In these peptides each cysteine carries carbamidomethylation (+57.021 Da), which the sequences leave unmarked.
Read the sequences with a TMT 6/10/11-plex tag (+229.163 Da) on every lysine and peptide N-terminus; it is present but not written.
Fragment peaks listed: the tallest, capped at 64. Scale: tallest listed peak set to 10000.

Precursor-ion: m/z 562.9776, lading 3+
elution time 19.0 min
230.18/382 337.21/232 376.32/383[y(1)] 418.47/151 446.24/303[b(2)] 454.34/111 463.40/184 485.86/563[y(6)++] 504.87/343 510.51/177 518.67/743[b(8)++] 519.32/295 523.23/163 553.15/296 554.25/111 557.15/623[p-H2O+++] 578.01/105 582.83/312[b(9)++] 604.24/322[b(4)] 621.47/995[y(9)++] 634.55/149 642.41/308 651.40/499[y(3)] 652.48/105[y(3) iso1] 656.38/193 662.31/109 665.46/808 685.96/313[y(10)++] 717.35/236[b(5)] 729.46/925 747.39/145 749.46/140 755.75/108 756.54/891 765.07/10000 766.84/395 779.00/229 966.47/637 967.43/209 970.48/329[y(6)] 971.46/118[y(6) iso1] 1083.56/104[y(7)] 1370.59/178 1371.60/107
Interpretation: SESAIPAEQFK with a sodium ion in place of a proton (+21.982 Da) (unlocalised) (confidence 0.90)
Taxon: Escherichia coli; Measured neutral mass: 1685.911 Da

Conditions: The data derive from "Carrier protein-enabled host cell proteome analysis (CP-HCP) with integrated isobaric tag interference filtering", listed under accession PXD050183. In terms of species, the sample is from Escherichia coli. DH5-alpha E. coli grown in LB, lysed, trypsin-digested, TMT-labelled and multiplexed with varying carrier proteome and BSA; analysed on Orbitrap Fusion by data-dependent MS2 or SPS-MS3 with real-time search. Sample conditions: strain: DH5-alpha; material: cell lysate digest; medium: LB broth. Cleaved with trypsin. Precursors were fragmented using CID; instrument: Orbitrap Fusion. Fragment m/z values are accurate only to about 0.5.